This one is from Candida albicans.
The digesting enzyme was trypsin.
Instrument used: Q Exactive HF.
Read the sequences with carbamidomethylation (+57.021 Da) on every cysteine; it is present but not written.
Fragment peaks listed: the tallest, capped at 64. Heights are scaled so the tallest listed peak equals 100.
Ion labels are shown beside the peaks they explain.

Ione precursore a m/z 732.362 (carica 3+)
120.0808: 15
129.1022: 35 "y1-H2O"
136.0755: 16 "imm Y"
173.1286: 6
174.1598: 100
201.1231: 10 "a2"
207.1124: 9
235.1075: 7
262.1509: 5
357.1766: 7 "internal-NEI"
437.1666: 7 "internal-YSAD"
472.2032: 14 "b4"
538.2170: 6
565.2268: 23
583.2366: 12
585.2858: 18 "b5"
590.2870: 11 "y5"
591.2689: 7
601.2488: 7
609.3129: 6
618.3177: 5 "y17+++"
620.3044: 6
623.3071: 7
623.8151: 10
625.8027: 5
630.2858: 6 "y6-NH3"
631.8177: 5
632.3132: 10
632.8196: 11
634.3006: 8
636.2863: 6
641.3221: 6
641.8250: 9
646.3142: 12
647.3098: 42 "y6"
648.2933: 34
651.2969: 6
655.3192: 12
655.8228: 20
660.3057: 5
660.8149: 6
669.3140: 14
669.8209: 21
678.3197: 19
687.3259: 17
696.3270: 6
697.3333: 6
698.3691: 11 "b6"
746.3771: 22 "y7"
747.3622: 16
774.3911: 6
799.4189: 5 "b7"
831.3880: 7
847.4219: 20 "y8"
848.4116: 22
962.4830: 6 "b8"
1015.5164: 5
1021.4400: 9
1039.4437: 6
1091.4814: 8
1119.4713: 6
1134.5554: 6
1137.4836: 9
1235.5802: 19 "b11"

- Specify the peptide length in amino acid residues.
  A total of 20 residues.

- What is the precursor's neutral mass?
  Taking the proton mass 1.00728 off the m/z and then multiplying by 3 gives 2194.064 Da.

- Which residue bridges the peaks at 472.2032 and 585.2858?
  The gap equals 113.0826 and corresponds to leucine or isoleucine (L/I), which has a residue mass of 113.0841.

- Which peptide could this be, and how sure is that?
  LDNEIITYSADITVGSNNQK - confident